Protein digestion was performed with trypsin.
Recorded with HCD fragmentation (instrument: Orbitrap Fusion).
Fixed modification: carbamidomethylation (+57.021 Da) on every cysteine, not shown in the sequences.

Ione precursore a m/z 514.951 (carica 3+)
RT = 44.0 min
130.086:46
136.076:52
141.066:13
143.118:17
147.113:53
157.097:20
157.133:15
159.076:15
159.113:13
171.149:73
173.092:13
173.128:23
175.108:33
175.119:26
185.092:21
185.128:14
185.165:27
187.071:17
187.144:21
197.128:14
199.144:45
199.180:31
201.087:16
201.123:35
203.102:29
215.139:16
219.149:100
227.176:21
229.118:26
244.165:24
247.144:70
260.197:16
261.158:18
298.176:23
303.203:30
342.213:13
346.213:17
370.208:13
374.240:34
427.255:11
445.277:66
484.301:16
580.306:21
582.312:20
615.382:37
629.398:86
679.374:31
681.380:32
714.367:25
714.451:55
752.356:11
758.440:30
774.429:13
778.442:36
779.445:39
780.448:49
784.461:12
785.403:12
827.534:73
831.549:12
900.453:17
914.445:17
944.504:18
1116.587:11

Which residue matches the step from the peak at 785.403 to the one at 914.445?
The interval measures 129.042 and matches glutamate (E), residue mass 129.043.

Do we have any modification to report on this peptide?
No modifications to list.

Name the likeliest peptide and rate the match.
VVVETADAEIAAAGVK
Confidence in the match: 99%

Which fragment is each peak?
[(147.113, "y1"), (303.203, "y3"), (374.240, "y4"), (445.277, "y5"), (629.398, "y7"), (758.440, "y8"), (944.504, "y10"), (1116.587, "y12"), (199.144, "b2"), (427.255, "b4"), (714.367, "b7"), (785.403, "b8"), (914.445, "b9"), (130.086, "y1-NH3"), (171.149, "a2")]

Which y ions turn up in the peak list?
y1, y3, y4, y5, y7, y8, y10 and y12.

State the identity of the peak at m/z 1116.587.
Identity of m/z 1116.587: y12 - the last 12 residues (TADAEIAAAGVK), charge 1+.

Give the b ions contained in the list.
b2, b4, b7, b8 and b9.